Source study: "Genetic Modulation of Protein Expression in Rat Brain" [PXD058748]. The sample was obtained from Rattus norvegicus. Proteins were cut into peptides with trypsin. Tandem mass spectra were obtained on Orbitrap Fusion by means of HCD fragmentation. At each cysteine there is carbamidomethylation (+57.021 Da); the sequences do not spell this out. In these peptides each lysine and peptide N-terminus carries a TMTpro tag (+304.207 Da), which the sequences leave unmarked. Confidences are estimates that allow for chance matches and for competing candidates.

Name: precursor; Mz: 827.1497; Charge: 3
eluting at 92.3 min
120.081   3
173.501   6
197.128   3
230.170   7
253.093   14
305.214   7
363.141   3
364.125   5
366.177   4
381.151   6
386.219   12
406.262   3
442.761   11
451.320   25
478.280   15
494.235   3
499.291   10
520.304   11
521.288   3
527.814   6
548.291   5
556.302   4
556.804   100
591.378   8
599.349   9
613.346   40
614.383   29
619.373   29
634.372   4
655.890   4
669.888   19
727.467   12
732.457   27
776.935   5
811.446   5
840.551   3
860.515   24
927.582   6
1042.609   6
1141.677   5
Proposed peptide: TNVIQHDLLVDSLIYK
Conf.: 0.99
Mass error: -2.8 ppm | Cleavages seen: 15 of 15 | Source protein: TBC1 domain family, member 19 (Tbc1d19, A6IJF4) | Measured neutral mass: 2478.427 Da
Fragment ions:
253.093 → int. HD
305.214 → cleaved tag
366.177 → int. HDL
381.151 → int. QHD
406.262 → b1
451.320 → y1
478.280 → int. VIQH
494.235 → int. IQHD
499.291 → b6^2
520.304 → b2
548.291 → b7-NH3^2
556.804 → b7^2
591.378 → a3
613.346 → b8^2
614.383 → y2
619.373 → b3
669.888 → b9^2
727.467 → y3
732.457 → b4
776.935 → b11^2
811.446 → b12-H2O^2
840.551 → y4
860.515 → b5
927.582 → y5
1042.609 → y6
1141.677 → y7